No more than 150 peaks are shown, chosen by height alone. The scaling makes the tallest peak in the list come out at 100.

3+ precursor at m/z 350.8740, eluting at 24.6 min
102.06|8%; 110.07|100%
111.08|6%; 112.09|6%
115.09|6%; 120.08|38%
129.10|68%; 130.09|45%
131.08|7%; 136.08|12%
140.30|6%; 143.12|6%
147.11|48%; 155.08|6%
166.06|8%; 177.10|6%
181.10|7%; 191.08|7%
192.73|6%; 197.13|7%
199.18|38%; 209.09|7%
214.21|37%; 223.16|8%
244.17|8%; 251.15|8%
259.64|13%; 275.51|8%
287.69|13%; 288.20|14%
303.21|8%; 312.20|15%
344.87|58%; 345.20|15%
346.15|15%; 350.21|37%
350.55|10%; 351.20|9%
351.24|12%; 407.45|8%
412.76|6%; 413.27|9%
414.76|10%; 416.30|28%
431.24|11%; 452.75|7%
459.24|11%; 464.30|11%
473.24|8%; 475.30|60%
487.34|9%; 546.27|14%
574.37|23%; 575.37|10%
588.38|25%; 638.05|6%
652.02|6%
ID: EPHISALRK, 0.99
Mods: none; Precursor mass error: +1.9 ppm; Matched intensity: 53%; Bonds covered: 6 of 8; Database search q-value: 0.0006; From protein: Prolyl 3-hydroxylase OGFOD1 (Ogfod1, Q3U0K8); Neutral mass: 1049.600 Da
Fragment assignments: 147.11 y1, 303.21 y2, 416.30 y3, 487.34 y4, 244.17 y4(2+), 574.37 y5, 287.69 y5(2+), 412.76 y7(2+), 275.51 y7(3+), 452.75 b8(2+), 129.10 y1-H2O, 130.09 y1-NH3, 209.09 b2-H2O, 346.15 b3-H2O, 459.24 b4-H2O, 546.27 b5-H2O, 102.06 a1, 344.87 parent-H2O(3+), 223.16 int(HI-CO), 251.15 int(HI), 110.07 imm. H, 112.09 imm. R-NH3, 111.08 imm. H iso1, 345.20 parent-H2O(3+) iso1

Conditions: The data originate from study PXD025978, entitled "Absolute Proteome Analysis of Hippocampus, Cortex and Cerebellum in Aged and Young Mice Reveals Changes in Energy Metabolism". The sample comes from Mus musculus. Conditions of this sample: strain: C57BL/10J; extract: SDS lysate, MED FASP LysC and trypsin digest. Proteins were proteolysed with trypsin. Data were collected with HCD fragmentation on Q Exactive HF.